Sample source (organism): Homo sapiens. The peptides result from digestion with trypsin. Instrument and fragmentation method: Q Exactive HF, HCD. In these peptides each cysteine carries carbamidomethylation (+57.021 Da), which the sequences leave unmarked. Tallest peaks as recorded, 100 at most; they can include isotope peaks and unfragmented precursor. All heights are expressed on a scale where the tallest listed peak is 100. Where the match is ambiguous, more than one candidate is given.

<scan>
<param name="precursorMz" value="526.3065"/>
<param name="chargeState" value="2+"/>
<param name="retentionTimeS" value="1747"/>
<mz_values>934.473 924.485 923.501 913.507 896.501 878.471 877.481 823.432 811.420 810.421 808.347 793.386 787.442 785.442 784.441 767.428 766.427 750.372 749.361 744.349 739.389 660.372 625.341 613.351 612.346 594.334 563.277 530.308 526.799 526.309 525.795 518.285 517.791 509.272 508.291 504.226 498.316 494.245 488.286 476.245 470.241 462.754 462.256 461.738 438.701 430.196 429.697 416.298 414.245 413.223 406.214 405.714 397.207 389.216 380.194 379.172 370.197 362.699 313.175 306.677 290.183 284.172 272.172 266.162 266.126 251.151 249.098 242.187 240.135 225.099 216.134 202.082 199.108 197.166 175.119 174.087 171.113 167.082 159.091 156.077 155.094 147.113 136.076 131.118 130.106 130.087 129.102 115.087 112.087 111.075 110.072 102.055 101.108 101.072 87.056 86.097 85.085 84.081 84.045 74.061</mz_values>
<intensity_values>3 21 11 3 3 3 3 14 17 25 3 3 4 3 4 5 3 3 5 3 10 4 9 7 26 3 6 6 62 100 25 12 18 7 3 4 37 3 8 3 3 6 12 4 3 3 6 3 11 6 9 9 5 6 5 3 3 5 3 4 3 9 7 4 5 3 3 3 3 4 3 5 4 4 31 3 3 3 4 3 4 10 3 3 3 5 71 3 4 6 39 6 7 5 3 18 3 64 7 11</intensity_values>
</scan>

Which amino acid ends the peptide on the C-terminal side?
Arginine (R)

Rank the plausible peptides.
KLANHVVDR
Est. probability: 99%
Alternatives: none found

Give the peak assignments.
  84.081 immonium K-NH3
  85.085 immonium K-NH3 M+1
  86.097 immonium L/I
  87.056 immonium N
  101.108 a1+
  110.072 immonium H
  111.075 immonium H M+1
  112.087 immonium R-NH3
  175.119 y1+
  242.187 b2+
  313.175 y5++
  370.197 y6++
  389.216 y3+
  397.207 y7-NH3++
  405.714 y7++
  406.214 y7++ M+1
  462.256 y8++
  462.754 y8++ M+1
  488.286 y4+
  517.791 p-NH3++
  625.341 y5+
  739.389 y6+
  793.386 y7-NH3+
  810.421 y7+
  811.420 y7+ M+1
  877.481 b8+
  923.501 y8+

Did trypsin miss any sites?
Count: 1. Location: after K1.

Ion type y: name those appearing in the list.
y1, y3, y4, y5, y6, y7 and y8.